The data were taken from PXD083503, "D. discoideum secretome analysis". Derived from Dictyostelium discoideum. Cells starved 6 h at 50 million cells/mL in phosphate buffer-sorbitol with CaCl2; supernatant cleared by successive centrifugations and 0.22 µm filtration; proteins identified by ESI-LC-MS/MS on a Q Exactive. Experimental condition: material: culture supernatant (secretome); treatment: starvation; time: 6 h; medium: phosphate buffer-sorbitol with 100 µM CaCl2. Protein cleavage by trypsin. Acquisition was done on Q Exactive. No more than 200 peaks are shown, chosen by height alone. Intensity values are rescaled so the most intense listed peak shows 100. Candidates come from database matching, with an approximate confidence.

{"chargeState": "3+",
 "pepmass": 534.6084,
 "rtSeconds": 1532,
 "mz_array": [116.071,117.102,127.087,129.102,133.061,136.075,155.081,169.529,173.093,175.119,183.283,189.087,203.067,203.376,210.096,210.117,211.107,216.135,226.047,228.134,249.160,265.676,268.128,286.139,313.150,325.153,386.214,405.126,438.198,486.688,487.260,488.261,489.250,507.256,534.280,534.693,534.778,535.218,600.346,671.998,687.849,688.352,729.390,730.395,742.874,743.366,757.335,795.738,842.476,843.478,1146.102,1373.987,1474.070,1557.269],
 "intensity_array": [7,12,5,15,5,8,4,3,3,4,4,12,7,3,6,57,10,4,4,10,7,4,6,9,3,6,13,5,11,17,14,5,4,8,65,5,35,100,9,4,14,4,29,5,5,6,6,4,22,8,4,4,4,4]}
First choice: VQSDDSKIEITPNR
Confidence in the match: very high, 99%
Not ruled out: n/a
Molecular formula: C66H112N20O26 | Mass error: -1.4 ppm | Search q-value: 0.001 | Organism: Dictyostelium discoideum | Neutral mass: 1600.803 Da
Peak labels: 175.119 y1; 211.107 b2-NH3; 228.134 b2; 313.150 int TPN; 386.214 y3; 405.126 int SDDS; 487.260 y4; 488.261 y4 isotope; 600.346 y5; 687.849 y12^2; 688.352 y12^2 isotope; 729.390 y6; 730.395 y6 isotope; 742.874 y13-H2O^2; 743.366 y13-NH3^2; 842.476 y7; 843.478 y7 isotope